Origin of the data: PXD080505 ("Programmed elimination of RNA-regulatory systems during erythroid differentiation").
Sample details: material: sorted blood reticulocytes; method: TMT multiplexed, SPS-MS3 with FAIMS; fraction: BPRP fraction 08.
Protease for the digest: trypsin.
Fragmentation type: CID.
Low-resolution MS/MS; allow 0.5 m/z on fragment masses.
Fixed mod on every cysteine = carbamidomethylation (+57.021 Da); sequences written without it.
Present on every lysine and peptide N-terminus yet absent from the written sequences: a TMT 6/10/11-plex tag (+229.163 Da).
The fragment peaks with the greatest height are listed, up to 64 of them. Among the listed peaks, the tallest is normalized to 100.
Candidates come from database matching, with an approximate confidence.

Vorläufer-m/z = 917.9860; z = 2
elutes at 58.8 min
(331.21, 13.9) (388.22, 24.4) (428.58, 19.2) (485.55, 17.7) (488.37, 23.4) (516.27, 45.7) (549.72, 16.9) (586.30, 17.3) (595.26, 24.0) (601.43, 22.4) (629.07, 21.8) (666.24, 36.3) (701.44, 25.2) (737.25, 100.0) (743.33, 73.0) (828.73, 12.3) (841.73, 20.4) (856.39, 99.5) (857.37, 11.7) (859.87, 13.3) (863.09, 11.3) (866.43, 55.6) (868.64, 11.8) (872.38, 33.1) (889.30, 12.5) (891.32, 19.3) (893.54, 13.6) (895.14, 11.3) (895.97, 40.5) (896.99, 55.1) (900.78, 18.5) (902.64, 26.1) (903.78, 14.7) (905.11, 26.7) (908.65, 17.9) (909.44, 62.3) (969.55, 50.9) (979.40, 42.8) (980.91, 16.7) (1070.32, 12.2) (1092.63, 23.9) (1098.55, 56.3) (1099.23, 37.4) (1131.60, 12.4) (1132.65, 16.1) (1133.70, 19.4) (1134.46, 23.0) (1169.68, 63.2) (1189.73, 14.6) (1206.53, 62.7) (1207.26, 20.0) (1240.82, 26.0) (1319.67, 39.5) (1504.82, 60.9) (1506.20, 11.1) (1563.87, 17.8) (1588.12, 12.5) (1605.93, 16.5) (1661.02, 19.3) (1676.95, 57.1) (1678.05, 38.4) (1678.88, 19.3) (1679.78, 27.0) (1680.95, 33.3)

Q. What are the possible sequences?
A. TGQLNLIEAACYPR
Estimated probability: 99%

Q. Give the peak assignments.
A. y4 = 595.26, y5 = 666.24, y6 = 737.25, y7 = 866.43, y8 = 979.40, y9 = 1092.63, y10 = 1206.53, y11 = 1319.67, y13 = 1504.82, b1 = 331.21, b2 = 388.22, b3 = 516.27, b5 = 743.33, b6 = 856.39, b7 = 969.55, b8 = 1098.55, b9 = 1169.68, b12 = 1563.87, a3 = 488.37, a4 = 601.43, b6 iso1 = 857.37

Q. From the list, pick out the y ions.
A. y4, y5, y6, y7, y8, y9, y10, y11 and y13.

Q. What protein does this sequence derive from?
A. HECT domain E3 ubiquitin protein ligase 4 (Hectd4, E9Q2E4, Mus musculus), residues 3053 to 3066.

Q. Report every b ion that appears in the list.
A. b1, b2, b3, b5, b6, b7, b8, b9 and b12.